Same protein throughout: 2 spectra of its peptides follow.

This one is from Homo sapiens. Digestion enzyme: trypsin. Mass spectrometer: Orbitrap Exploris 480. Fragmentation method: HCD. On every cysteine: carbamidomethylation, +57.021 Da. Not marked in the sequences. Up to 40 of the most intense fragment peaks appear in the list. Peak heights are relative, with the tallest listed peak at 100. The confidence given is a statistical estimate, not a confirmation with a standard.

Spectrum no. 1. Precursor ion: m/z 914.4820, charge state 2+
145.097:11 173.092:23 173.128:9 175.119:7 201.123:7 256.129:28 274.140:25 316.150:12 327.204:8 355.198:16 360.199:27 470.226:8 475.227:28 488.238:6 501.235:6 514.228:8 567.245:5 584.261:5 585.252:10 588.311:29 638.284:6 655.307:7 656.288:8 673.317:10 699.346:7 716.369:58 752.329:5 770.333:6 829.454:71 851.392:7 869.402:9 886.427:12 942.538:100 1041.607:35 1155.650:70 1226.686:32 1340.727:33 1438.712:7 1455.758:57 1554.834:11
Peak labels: 175.119 (y1), 360.199 (y3), 475.227 (y4), 588.311 (y5), 716.369 (y6), 829.454 (y7), 942.538 (y8), 1041.607 (y9), 1155.650 (y10), 1226.686 (y11), 1340.727 (y12), 1455.758 (y13), 1554.834 (y14), 173.092 (b2), 274.140 (b3), 488.238 (b5), 673.317 (b7), 886.427 (b9), 699.346 (y6-NH3), 256.129 (b3-H2O), 355.198 (b4-H2O), 470.226 (b5-H2O), 585.252 (b6-NH3), 655.307 (b7-H2O), 656.288 (b7-NH3), 770.333 (b8-NH3), 869.402 (b9-NH3), 145.097 (a2), 173.128 (internal-TV-CO), 201.123 (internal-TV), 316.150 (internal-TVD), 327.204 (internal-NVL)
Call: TATVDNANVLLQIDNAR
Certainty: 99%

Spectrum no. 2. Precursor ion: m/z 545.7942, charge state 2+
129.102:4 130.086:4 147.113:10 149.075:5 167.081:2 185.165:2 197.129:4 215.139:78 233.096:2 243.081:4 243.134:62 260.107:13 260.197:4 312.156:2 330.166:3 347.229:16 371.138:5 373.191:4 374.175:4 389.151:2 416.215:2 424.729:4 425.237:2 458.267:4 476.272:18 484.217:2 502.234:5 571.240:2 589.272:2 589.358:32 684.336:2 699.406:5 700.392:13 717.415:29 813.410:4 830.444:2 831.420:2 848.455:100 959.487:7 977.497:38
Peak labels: 147.113 (y1), 260.197 (y2), 347.229 (y3), 476.272 (y4), 589.358 (y5), 717.415 (y6), 848.455 (y7), 424.729 (y7++), 977.497 (y8), 243.134 (b2), 374.175 (b3), 502.234 (b4), 129.102 (y1-H2O), 130.086 (y1-NH3), 699.406 (y6-H2O), 700.392 (y6-NH3), 830.444 (y7-H2O), 416.215 (y7-NH3++), 959.487 (y8-H2O), 215.139 (a2), 260.107 (internal-MQ), 312.156 (internal-IES-H2O), 330.166 (internal-IES), 371.138 (internal-EMQ-H2O), 373.191 (internal-MQI), 389.151 (internal-EMQ)
Call: LEMQIESLK
Certainty: 99%

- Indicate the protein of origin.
  Keratin, type I cytoskeletal 14 (KRT14, P02533).

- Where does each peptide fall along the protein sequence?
  TATVDNANVLLQIDNAR (178-194), LEMQIESLK (235-243).

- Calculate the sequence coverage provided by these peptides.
  6% coverage, from 26 of 472 residues.